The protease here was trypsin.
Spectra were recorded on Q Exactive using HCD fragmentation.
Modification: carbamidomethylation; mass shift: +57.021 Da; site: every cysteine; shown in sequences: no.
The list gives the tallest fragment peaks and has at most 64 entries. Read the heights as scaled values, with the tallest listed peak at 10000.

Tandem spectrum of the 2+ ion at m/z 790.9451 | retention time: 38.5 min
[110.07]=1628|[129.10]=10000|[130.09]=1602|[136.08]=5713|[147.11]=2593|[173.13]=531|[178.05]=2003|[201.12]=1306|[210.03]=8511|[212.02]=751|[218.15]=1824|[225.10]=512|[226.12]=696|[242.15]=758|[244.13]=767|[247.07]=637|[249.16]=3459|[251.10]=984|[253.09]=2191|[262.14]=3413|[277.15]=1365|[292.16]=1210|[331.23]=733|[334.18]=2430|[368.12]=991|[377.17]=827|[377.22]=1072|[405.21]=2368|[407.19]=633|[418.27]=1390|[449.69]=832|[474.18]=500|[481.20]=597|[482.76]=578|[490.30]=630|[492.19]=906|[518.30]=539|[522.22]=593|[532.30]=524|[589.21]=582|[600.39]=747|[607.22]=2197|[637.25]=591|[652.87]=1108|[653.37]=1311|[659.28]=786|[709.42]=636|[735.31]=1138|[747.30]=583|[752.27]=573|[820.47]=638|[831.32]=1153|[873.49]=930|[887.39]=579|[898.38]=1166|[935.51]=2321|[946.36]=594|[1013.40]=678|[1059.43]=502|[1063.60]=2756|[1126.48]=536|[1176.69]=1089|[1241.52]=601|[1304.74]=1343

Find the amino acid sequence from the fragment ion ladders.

The precursor m/z of 790.9451 at charge 2+ translates to a neutral mass of 1579.876 Da.

y series, read from the C-terminus, beginning at water plus a proton (19.018):
y1 147.11: +128.09 = K
y2 218.15: +71.04 = A
y3 331.23: +113.08 = L/I
y4 418.27: +87.04 = S
y ion 820.47: +402.20 = residues left unassigned
y ion 935.51: +115.04 = D
y ion 1063.60: +128.09 = K
y ion 1304.74: +241.14 = a gap (could be L/I + Q, in either order)
From the final y ion to the whole peptide (MH+): 276.14 = a gap (could be L/I + Y, in either order)

b ladder from the N-terminus, baseline proton = 1.007:
b2 277.15: +276.14 = a gap (could be L/I + Y, in either order)
b3 334.18: +57.03 = G
b4 405.21: +71.03 = A
b5 518.30: +113.09 = L/I

Reading, N- to C-terminus: (276.14 Da)GALKD(402.20 Da)SLAK (unresolved stretches are given as masses). Each L may be isoleucine.

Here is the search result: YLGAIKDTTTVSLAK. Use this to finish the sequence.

Gap 276.14 -> YL (276.147)
Gap 402.20 -> TTTV (402.211)
Whole peptide: calculated 1579.882 Da, measured 1579.876.

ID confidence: confident
Peak annotations: y1-H2O+ 129.10, y1-NH3+ 130.09, imm Y 136.08, y1+ 147.11, y2-NH3+ 201.12, y2+ 218.15, internal-LGA 242.15, a2+ 249.16, b2+ 277.15, y3+ 331.23, b3+ 334.18, a4+ 377.22, b4+ 405.21, y4+ 418.27, a5+ 490.30, b5+ 518.30, y10++ 532.30, y13++ 652.87, y13++ isotope 653.37, y14++ 709.42, y8+ 820.47, y9+ 935.51, y10+ 1063.60, y13+ 1304.74